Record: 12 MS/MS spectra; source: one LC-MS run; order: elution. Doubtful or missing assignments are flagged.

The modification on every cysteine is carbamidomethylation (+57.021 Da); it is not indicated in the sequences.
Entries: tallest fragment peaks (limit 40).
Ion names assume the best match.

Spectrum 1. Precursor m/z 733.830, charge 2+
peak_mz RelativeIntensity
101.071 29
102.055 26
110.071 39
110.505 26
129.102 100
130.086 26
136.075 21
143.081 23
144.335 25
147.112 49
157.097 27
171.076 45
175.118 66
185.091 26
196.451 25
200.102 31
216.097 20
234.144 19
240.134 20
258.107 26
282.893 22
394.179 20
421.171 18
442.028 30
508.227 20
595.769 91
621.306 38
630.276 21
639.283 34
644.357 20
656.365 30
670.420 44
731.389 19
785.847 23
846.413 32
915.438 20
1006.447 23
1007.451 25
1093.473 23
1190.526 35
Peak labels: none made
Putative IDs: not identified
Neutral mass: 1465.645 Da

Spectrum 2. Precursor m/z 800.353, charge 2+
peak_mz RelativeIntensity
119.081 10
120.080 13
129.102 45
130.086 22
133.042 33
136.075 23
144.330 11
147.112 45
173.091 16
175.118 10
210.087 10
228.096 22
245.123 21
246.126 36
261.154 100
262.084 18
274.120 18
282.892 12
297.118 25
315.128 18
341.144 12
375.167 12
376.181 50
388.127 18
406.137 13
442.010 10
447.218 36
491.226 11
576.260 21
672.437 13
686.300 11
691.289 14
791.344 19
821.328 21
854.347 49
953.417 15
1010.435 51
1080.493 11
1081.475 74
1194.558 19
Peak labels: none made
Putative IDs: unidentified
Neutral mass: 1598.691 Da

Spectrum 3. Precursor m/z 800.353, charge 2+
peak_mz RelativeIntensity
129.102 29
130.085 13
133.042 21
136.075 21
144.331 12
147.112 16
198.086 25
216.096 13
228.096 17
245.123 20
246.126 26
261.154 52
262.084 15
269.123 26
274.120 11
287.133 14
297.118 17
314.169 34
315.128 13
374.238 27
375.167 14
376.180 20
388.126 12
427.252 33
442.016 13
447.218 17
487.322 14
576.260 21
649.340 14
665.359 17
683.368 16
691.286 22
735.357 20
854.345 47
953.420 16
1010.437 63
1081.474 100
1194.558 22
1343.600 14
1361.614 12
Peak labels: none made
Putative IDs: unidentified
Neutral mass: 1598.691 Da

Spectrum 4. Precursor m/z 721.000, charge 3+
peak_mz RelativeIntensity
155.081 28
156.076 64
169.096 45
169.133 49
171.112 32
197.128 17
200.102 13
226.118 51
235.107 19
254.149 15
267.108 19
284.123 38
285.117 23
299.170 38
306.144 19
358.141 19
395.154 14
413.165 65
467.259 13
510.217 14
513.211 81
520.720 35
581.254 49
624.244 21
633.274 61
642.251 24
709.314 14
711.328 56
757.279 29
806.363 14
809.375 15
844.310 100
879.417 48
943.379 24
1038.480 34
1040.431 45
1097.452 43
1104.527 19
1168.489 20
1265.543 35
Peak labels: none made
Putative IDs: no reliable match
Neutral mass: 2159.978 Da

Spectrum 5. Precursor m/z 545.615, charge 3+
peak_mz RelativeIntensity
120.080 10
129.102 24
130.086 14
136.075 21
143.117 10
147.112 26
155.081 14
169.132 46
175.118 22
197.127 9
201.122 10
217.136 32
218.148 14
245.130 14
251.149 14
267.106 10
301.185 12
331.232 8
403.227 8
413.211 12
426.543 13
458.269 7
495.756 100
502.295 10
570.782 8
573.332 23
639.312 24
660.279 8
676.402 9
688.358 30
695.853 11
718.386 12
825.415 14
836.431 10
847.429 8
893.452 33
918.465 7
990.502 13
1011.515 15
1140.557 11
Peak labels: 147.112 = y1; 403.227 = y3; 918.465 = y8; 990.502 = b9; 495.756 = b9^2; 130.086 = y1-NH3
Putative IDs:
1) KEKMSLDSAIEQQK (confidence 0.35)
2) anything else (confidence 0.65)
Neutral mass: 1633.823 Da

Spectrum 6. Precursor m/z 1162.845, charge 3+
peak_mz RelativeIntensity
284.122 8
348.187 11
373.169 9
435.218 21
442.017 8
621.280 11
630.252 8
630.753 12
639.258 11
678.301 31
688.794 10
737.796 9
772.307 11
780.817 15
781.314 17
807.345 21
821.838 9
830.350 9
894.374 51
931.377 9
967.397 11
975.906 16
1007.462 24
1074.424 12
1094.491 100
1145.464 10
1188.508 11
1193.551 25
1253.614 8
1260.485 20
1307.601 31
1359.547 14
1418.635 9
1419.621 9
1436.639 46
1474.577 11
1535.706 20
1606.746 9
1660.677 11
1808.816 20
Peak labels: none made
Putative IDs: unknown
Neutral mass: 3485.513 Da

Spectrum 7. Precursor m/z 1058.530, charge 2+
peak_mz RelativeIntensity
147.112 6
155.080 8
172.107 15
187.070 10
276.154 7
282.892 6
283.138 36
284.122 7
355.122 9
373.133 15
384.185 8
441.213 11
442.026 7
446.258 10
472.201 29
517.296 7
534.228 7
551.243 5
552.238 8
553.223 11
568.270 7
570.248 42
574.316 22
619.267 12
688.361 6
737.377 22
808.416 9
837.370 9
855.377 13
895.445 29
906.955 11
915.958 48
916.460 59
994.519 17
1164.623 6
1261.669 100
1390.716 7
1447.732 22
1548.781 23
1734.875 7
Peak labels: 147.112 = y1; 276.154 = y2; 446.258 = y4; 574.316 = y5; 916.460 = y9; 187.070 = b2; 472.201 = b5; 994.519 = b11-H2O
Putative IDs:
1) GEDGLGISIIGMGVGADQGLEK (confidence 0.75)
2) anything else (confidence 0.25)
Neutral mass: 2115.045 Da

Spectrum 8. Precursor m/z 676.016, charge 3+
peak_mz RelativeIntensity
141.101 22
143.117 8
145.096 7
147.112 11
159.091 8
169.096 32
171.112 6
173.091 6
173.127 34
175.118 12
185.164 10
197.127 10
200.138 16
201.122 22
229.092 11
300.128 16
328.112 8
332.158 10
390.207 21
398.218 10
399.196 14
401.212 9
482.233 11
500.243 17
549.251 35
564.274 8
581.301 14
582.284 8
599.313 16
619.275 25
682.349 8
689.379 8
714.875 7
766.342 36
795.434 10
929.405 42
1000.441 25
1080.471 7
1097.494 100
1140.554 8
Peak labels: none made
Putative IDs: unidentified
Neutral mass: 2025.026 Da

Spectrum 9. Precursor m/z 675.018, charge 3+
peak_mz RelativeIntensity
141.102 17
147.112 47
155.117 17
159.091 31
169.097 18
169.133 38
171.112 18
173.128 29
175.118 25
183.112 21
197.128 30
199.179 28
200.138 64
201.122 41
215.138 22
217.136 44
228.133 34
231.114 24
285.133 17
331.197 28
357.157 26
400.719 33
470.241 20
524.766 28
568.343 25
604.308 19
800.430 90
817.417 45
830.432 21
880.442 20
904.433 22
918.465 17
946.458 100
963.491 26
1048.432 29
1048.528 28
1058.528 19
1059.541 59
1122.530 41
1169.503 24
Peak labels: none made
Putative IDs: not identified
Neutral mass: 2022.032 Da
Some peaks fit a peptide that may have been co-isolated: RPVTFTDEIYPVCLPSK/3 at m/z 674.68, with 147.112 = y1; 331.197 = y3; 604.308 = y5; 800.430 = y7; 817.417 = b7; 946.458 = b8; 963.491 = y8; 1059.541 = b9

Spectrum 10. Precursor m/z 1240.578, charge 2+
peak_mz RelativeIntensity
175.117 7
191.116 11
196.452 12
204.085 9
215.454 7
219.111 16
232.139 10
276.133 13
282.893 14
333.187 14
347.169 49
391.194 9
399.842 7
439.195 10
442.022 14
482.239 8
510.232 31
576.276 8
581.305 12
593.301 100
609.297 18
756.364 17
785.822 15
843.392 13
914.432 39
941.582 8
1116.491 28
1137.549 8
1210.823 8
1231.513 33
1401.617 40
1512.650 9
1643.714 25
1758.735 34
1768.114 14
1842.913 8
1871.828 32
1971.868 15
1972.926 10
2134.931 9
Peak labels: none made
Putative IDs: unassigned
Neutral mass: 2479.141 Da

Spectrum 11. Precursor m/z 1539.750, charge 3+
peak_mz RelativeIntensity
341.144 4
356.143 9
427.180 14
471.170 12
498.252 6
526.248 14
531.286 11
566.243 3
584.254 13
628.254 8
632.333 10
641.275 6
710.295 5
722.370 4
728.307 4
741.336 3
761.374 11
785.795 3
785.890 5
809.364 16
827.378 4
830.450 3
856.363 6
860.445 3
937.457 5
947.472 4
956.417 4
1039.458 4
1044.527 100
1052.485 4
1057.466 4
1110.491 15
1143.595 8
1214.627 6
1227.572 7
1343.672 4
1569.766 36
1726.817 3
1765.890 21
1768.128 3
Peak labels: none made
Putative IDs: unknown
Neutral mass: 4616.228 Da

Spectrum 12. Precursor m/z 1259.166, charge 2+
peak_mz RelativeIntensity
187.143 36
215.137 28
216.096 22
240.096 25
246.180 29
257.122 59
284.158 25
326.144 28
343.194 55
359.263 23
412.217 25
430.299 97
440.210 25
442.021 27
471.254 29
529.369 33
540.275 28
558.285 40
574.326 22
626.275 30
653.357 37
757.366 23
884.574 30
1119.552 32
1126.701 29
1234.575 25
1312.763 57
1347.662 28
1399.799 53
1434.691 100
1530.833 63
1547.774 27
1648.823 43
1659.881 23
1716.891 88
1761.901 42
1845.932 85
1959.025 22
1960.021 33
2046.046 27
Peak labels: none made
Putative IDs: unknown
Neutral mass: 2516.317 Da
Some peaks fit a peptide that may have been co-isolated: DELGASAILTISLDNSMGGVATQVR/2 at m/z 1259.65, with 574.326 = y5; 1119.552 = y11; 1347.662 = y13; 1434.691 = y14; 1648.823 = y16

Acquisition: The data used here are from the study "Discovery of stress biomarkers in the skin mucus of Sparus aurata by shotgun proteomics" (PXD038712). Sampled organism(s): Sparus aurata. Conditions of this sample: material: skin mucus; treatment: repeated net-handling. The proteins were cleaved with trypsin. Tandem mass spectra were obtained on Q Exactive.